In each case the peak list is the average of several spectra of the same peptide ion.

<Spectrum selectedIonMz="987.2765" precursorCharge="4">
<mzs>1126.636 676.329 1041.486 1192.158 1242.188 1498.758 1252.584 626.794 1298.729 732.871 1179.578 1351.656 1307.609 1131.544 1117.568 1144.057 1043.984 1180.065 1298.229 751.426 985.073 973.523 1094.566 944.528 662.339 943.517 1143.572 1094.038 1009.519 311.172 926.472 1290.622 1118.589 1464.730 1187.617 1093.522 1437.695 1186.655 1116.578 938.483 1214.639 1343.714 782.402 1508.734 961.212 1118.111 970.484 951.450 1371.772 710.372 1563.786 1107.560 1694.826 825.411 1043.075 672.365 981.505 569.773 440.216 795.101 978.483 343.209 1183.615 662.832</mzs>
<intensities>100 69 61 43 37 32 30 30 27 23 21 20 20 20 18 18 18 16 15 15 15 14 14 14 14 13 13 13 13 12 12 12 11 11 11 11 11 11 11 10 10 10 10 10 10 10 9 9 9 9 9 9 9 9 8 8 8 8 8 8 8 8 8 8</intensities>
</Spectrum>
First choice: DEVRPIDTDPNVLVMPADGVISQLGKIEEDKILQAK
Certainty: 90%
Not ruled out: n/a
Modified residues: none; Molecular formula: C172H289N45O58S; Theoretical neutral mass: 3945.0769 Da; Backbone bonds with an ion: 14 of 35; Protein: Phosphatidylserine decarboxylase proenzyme (psd, P0A8K1); Position in protein: 73-108; Species: Escherichia coli
Annotated peaks: 311.172 [int. PNV] | 440.216 [int. PADGV] | 569.773 [b10^2+] | 626.794 [b11^2+] | 676.329 [b12^2+] | 710.372 [b6] | 732.871 [b13^2+] | 751.426 [y21^3+] | 782.402 [b14^2+] | 795.101 [y22^3+] | 825.411 [b7] | 926.472 [b8] | 944.528 [y8] | 985.073 [y18^2+] | 1041.486 [b9] | 1118.111 [y21-17^2+] | 1126.636 [y21^2+] | 1183.615 [y22-17^2+] | 1186.655 [y10] | 1192.158 [y22^2+] | 1252.584 [b11] | 1298.229 [y24^2+] | 1298.729 [y24^2+ isotope] | 1351.656 [b12] | 1371.772 [y12] | 1464.730 [b13] | 1563.786 [b14] | 1694.826 [b15]

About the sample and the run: Species of origin: Escherichia coli. Fragmentation technique: HCD.